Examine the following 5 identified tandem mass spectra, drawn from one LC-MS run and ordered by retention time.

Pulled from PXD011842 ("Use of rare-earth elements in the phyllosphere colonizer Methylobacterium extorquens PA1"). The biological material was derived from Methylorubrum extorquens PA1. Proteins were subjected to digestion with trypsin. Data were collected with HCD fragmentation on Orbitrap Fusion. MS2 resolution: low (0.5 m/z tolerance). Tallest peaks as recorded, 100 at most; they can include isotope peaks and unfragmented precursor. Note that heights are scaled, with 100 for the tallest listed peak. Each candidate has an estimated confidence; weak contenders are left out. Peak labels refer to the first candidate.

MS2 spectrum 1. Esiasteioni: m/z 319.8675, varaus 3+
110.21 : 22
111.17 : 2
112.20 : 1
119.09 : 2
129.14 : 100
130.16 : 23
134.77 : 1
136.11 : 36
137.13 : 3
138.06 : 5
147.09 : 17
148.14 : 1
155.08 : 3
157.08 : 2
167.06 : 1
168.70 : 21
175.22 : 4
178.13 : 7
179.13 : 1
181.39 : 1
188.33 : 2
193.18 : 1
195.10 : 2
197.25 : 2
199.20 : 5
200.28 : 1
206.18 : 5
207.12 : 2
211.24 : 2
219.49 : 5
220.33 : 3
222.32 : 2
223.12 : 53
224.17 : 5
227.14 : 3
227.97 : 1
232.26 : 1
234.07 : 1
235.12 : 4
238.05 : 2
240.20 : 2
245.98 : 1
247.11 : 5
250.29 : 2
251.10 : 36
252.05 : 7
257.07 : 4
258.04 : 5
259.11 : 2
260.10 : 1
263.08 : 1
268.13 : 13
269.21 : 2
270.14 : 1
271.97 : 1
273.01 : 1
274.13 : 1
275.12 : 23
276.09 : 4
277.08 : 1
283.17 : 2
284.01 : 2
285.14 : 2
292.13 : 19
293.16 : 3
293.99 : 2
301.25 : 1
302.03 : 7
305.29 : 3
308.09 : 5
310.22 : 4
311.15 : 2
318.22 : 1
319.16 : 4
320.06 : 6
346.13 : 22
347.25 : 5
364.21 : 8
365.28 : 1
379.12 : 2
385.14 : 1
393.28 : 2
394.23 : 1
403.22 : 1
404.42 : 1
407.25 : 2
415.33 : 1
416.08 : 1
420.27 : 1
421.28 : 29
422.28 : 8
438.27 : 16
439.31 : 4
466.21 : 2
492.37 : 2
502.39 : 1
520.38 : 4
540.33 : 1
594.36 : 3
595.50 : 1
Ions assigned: y1-H2O = 129.14 | imm(Y) = 136.11 | y1 = 147.09 | a2 = 223.12 | b2 = 251.10 | y2 = 275.12 | b3-H2O = 346.13 | b3 = 364.21 | b3 isotope = 365.28 | b4 = 421.28 | b4 isotope = 422.28 | y3 = 438.27 | y3 isotope = 439.31 | y5 = 594.36 | y5 isotope = 595.50
ID: HLIGVYKK (99%)
Molecular formula: C46H76N12O10
Precursor mass error: -0.1 ppm
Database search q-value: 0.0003
Measured neutral mass: 956.581 Da

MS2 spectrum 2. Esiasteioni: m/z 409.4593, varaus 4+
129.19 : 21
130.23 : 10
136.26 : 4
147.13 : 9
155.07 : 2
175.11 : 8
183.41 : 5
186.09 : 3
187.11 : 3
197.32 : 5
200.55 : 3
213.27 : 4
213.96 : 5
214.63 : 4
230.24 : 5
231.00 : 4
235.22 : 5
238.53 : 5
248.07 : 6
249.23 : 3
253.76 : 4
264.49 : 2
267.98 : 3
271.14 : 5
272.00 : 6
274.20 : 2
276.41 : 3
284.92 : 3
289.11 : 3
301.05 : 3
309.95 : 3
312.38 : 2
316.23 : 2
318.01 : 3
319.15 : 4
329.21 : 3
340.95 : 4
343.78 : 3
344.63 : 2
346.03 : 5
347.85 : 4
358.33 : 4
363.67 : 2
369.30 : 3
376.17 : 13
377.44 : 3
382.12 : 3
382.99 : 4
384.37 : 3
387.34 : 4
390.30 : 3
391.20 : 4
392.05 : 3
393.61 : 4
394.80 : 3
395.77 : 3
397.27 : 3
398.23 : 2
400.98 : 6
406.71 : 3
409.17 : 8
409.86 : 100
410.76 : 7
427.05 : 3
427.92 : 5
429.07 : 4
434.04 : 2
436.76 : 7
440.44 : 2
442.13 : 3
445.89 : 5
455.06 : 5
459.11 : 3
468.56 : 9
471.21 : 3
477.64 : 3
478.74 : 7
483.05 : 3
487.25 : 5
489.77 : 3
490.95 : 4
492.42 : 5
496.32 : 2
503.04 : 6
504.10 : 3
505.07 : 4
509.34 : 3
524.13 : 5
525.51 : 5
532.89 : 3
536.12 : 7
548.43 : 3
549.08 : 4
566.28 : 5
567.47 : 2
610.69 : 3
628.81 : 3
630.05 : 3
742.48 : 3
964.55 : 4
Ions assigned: y1-H2O = 129.19 | y1 = 147.13 | y2 = 248.07 | y3 = 319.15 | y4 = 376.17 | y8++ = 445.89 | y5 = 505.07
ID: M[Oxidation]KLNEIRDNEGATK (99%)
Molecular formula: C66H115N21O25S
Precursor mass error: -0.8 ppm
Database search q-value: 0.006
Measured neutral mass: 1633.808 Da

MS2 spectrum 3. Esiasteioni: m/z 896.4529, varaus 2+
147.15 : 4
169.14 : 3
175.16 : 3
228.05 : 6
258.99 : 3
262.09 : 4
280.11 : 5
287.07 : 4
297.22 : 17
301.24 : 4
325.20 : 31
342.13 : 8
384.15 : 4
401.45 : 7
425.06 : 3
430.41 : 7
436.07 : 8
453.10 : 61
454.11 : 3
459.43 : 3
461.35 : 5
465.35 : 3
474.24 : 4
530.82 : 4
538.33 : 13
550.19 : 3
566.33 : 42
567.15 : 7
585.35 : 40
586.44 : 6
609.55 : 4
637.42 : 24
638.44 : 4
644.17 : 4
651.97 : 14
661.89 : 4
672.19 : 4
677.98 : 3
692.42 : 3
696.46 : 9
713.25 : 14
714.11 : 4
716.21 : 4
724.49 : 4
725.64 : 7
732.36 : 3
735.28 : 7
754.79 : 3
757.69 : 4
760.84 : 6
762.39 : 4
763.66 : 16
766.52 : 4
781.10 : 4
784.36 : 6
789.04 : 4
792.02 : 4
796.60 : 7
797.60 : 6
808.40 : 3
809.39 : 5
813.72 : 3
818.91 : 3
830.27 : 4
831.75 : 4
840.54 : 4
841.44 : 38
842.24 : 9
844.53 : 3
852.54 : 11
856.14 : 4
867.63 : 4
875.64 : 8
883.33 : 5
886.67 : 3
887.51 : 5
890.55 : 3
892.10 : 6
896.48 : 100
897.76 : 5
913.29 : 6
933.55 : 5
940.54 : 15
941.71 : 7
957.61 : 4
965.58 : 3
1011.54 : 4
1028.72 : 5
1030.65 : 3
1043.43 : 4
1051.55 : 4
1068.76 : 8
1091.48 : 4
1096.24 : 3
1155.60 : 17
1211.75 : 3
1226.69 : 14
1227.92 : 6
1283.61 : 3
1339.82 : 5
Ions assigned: y1 = 175.16 | a3 = 297.22 | b3 = 325.20 | y3-NH3 = 384.15 | y3 = 401.45 | b4 = 453.10 | b4 isotope = 454.11 | a5 = 538.33 | b5 = 566.33 | b5 isotope = 567.15 | y5 = 585.35 | y5 isotope = 586.44 | b6 = 637.42 | b6 isotope = 638.44 | a7 or y6-NH3 = 696.46 | b7 = 724.49 | y7-H2O = 766.52 | y7 = 784.36 | y8 = 841.44 | y8 isotope = 842.24 | b9 = 852.54 | precursor-H2O++ = 887.51 | b10-H2O = 933.55 | y9 = 940.54 | y9 isotope = 941.71 | y10 = 1011.54 | y12 = 1155.60 | y13 = 1226.69 | y14 = 1339.82
ID: [Gln->pyro-Glu]-QNVQIASGAVGAQPSPER (99%)
Molecular formula: C75H122N24O27
Precursor mass error: +0.1 ppm
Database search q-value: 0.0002
Measured neutral mass: 1790.891 Da

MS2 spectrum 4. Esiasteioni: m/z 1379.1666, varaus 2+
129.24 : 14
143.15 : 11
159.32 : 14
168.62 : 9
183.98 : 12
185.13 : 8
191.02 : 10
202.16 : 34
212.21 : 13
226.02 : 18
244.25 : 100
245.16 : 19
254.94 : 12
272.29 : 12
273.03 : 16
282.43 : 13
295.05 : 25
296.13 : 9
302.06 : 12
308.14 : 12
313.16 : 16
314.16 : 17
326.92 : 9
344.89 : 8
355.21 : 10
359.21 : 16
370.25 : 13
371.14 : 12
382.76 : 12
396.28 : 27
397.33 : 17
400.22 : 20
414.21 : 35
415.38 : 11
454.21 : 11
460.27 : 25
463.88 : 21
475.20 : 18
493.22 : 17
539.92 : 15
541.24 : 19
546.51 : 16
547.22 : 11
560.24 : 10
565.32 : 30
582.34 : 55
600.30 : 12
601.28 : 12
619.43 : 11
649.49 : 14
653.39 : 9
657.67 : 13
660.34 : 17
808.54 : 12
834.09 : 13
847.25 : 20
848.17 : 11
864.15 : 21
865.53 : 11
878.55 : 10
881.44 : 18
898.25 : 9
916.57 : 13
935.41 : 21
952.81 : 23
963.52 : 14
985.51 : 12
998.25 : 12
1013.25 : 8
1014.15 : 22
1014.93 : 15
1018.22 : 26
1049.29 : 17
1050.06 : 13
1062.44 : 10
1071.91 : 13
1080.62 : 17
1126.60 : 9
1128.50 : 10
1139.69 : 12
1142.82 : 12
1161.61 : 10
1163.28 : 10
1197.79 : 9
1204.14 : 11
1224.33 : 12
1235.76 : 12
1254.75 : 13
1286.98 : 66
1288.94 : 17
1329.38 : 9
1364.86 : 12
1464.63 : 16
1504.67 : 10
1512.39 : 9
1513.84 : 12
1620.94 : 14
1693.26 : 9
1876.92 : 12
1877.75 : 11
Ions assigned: y1-H2O = 129.24 | a2 = 159.32 | y2 = 244.25 | y3 = 359.21 | y4 = 460.27 | b6-H2O = 582.34 | b6 = 600.30 | y6 = 660.34 | y8 = 878.55 | b9 = 881.44 | b10-NH3 = 935.41 | b10 = 952.81 | y10 = 1126.60 | y11 = 1197.79 | b13-H2O = 1235.76 | y12 = 1254.75 | y14 = 1504.67 | y18 = 1876.92 | y18 isotope = 1877.75
ID: VSPSQTPALADADSYGATFAFTVTDPK (99%)
Molecular formula: C123H185N29O43
Precursor mass error: +0.2 ppm
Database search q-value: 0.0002
Measured neutral mass: 2756.319 Da

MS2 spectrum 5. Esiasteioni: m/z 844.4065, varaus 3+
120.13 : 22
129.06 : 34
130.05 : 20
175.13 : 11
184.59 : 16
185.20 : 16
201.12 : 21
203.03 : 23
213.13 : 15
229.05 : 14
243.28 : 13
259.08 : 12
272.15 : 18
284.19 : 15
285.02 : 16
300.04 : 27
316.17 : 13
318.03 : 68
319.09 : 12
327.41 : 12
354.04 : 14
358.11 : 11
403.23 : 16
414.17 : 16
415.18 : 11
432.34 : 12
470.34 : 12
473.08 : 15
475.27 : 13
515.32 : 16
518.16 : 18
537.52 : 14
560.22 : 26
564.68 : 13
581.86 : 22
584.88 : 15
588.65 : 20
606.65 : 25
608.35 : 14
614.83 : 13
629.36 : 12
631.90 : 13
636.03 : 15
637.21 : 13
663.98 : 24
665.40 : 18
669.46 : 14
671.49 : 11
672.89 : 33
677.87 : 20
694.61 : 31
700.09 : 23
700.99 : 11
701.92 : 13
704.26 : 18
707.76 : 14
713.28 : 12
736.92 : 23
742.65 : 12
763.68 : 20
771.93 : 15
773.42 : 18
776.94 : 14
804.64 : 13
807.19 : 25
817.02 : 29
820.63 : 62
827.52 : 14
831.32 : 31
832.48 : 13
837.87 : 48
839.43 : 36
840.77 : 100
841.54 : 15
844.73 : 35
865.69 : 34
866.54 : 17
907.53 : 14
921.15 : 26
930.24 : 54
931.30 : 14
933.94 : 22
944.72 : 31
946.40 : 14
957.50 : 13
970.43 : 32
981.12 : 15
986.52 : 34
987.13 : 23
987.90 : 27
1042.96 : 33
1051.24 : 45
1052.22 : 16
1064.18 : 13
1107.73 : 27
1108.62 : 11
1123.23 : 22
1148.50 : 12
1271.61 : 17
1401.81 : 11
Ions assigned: imm(F) = 120.13 | y1-H2O = 129.06 | a2 = 175.13 | b2 = 203.03 | b3-H2O = 300.04 | b3 = 318.03 | b5 = 560.22 | y6 = 694.61 | y7 = 831.32 | y7 isotope = 832.48 | y15++ = 865.69 | y16++ = 930.24 | y8 = 944.72 | y17++ = 986.52 | y18++ = 1051.24 | y19++ = 1107.73 | y11 = 1271.61
ID: DSDLEIEEEAEDLVLHFESAIK (99%)
Molecular formula: C110H171N25O43
Precursor mass error: +0.6 ppm
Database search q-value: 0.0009
Measured neutral mass: 2530.198 Da